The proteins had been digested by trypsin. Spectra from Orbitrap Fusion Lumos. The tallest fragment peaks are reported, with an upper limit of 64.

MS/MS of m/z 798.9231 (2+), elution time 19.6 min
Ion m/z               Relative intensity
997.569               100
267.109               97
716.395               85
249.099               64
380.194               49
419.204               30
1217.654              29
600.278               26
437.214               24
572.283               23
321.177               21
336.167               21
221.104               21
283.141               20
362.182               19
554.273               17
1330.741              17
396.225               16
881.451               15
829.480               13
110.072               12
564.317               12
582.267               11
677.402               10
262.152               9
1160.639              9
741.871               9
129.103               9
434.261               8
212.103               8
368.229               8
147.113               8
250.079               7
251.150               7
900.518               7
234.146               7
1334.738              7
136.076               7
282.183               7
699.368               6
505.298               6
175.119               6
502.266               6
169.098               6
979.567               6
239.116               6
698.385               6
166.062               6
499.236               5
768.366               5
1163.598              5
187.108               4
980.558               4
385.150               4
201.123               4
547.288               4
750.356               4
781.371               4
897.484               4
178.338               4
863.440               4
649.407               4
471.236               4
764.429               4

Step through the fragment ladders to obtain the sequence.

The precursor at m/z 798.9231, charge 2+, has a neutral mass of 1595.832 Da.

y fragments, read from the C-terminus, starting with one water and one proton (19.018):
y1 147.113: +128.095 = K
y2 234.146: +87.033 = S
y3 321.177: +87.031 = S
y4 434.261: +113.084 = L/I
y5 505.298: +71.037 = A
y7 716.395: +211.097 = maybe N + P; order not shown
y8 829.480: +113.085 = L/I
y9 900.518: +71.038 = A
y10 997.569: +97.051 = P
y11 1160.639: +163.070 = Y
y12 1217.654: +57.015 = G
y13 1330.741: +113.087 = L/I
Remainder from the last y ion to MH+: 266.10 = maybe E + H; order not shown

b series, reading in from the N-terminus, initial value a proton (1.007):
b2 267.109: +266.102 = maybe E + H; order not shown
b3 380.194: +113.085 = L/I
b4 437.214: +57.020 = G
b5 600.278: +163.064 = Y
b7 768.366: +168.088 = maybe A + P; order not shown
b8 881.451: +113.085 = L/I

These singly charged ions give only part of the sequence: [266.102 Da]LGYPAL[211.097 Da]ALSSK. L = Leu or Ile.

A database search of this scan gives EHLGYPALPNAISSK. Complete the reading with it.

Gap 266.102 -> EH (266.102)
Gap 211.097 -> PN (211.096)
The whole peptide comes to 1595.831 Da, against 1595.832 measured.

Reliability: near certain, 99%
Explained peaks: 110.072 = imm. H, 129.103 = y1-H2O, 136.076 = imm. Y, 147.113 = y1, 169.098 = int PA, 201.123 = int IS, 212.103 = int PN, 234.146 = y2, 239.116 = a2, 249.099 = b2-H2O, 251.150 = int HL, 267.109 = b2, 282.183 = int PAL, 283.141 = int PNA, 321.177 = y3, 362.182 = b3-H2O, 380.194 = b3, 396.225 = int ALPN, 419.204 = b4-H2O, 434.261 = y4, 437.214 = b4, 471.236 = int HLGY, 505.298 = y5, 564.317 = int PALPNA, 572.283 = a5, 582.267 = b5-H2O, 600.278 = b5, 698.385 = y7-H2O, 699.368 = y7-NH3, 716.395 = y7, 750.356 = b7-H2O, 768.366 = b7, 829.480 = y8, 863.440 = b8-H2O, 881.451 = b8, 900.518 = y9, 979.567 = y10-H2O, 997.569 = y10, 1160.639 = y11, 1217.654 = y12, 1330.741 = y13